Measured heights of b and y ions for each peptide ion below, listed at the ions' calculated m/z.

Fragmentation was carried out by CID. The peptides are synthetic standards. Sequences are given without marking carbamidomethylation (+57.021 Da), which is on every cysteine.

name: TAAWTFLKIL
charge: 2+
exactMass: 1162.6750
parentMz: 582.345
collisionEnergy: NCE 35
ions:
  173.092: 3.0  # b2
  244.129: 8.0  # b3
  245.186: 32.0  # y2
  367.744: 2.0  # y6²⁺
  373.281: 25.0  # y3
  430.208: 18.0  # b4
  460.255: 68.0  # b8²⁺
  486.365: 14.0  # y4
  496.302: 8.0  # y8²⁺
  516.797: 48.0  # b9²⁺
  531.256: 11.0  # b5
  633.433: 18.0  # y5
  678.325: 11.0  # b6
  734.481: 46.0  # y6
  791.409: 45.0  # b7
  919.504: 100.0  # b8
  920.560: 66.0  # y7
  991.598: 23.0  # y8
  1032.588: 67.0  # b9

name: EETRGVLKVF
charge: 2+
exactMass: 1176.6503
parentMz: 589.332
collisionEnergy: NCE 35
ions:
  265.155: 8.0  # y2
  393.250: 4.0  # y3
  457.259: 3.0  # b8²⁺
  460.290: 11.0  # y8²⁺
  506.334: 4.0  # y4
  506.793: 100.0  # b9²⁺
  516.241: 6.0  # b4
  524.811: 3.0  # y9²⁺
  672.331: 6.0  # b6
  785.415: 20.0  # b7
  913.510: 24.0  # b8

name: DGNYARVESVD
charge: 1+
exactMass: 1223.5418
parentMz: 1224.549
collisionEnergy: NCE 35
ions:
  677.300: 3.0  # b6
  776.369: 1.0  # b7
  905.411: 11.0  # b8
  938.458: 1.0  # y8
  992.443: 5.0  # b9
  1052.501: 2.0  # y9
  1091.512: 21.0  # b10
  1109.522: 100.0  # y10

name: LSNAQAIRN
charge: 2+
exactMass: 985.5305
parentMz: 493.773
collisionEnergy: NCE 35
ions:
  201.123: 13.0  # b2
  289.162: 100.0  # y2
  301.174: 3.0  # y5²⁺
  315.166: 9.0  # b3
  336.693: 1.0  # y6²⁺
  386.203: 33.0  # b4
  393.714: 25.0  # y7²⁺
  402.246: 52.0  # y3
  427.746: 34.0  # b8²⁺
  437.230: 12.0  # y8²⁺
  473.283: 71.0  # y4
  514.262: 19.0  # b5
  585.299: 21.0  # b6
  601.342: 76.0  # y5
  672.379: 32.0  # y6
  698.383: 34.0  # b7
  786.422: 39.0  # y7
  854.484: 33.0  # b8
  873.454: 9.0  # y8

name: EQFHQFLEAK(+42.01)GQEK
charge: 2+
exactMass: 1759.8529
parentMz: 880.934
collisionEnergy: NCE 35
ions:
  258.108: 5.0  # b2
  276.155: 13.0  # y2
  404.214: 1.0  # y3
  405.177: 4.0  # b3
  416.214: 2.0  # y7²⁺
  461.235: 44.0  # y4
  465.727: 10.0  # b7²⁺
  472.756: 3.0  # y8²⁺
  530.248: 13.0  # b8²⁺
  542.236: 18.0  # b4
  546.290: 3.0  # y9²⁺
  610.320: 14.0  # y10²⁺
  631.341: 54.0  # y5
  650.820: 7.0  # b10²⁺
  670.294: 40.0  # b5
  678.849: 44.0  # y11²⁺
  679.330: 16.0  # b11²⁺
  702.378: 67.0  # y6
  743.360: 10.0  # b12²⁺
  752.383: 67.0  # y12²⁺
  807.881: 26.0  # b13²⁺
  816.412: 73.0  # y13²⁺
  817.363: 30.0  # b6
  831.421: 60.0  # y7
  930.447: 26.0  # b7
  944.505: 47.0  # y8
  1059.489: 40.0  # b8
  1091.573: 100.0  # y9
  1130.526: 40.0  # b9
  1219.632: 74.0  # y10
  1300.632: 25.0  # b10
  1356.691: 19.0  # y11
  1357.654: 13.0  # b11
  1485.712: 14.0  # b12
  1503.759: 11.0  # y12
  1614.755: 10.0  # b13

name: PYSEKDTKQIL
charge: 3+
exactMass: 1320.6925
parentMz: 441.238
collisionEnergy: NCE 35
ions:
  132.102: 7.0  # y1
  245.186: 6.0  # y2
  261.123: 16.0  # b2
  303.150: 2.0  # b5²⁺
  348.155: 6.0  # b3
  359.211: 2.0  # y6²⁺
  360.664: 26.0  # b6²⁺
  373.245: 3.0  # y3
  411.187: 6.0  # b7²⁺
  423.258: 11.0  # y7²⁺
  475.235: 12.0  # b8²⁺
  477.198: 9.0  # b4
  487.779: 2.0  # y8²⁺
  501.340: 5.0  # y4
  531.295: 74.0  # y9²⁺
  539.264: 36.0  # b9²⁺
  595.806: 100.0  # b10²⁺
  602.387: 15.0  # y5
  605.293: 25.0  # b5
  612.827: 59.0  # y10²⁺
  717.414: 10.0  # y6
  720.320: 2.0  # b6
  821.368: 2.0  # b7
  845.509: 1.0  # y7
  949.463: 2.0  # b8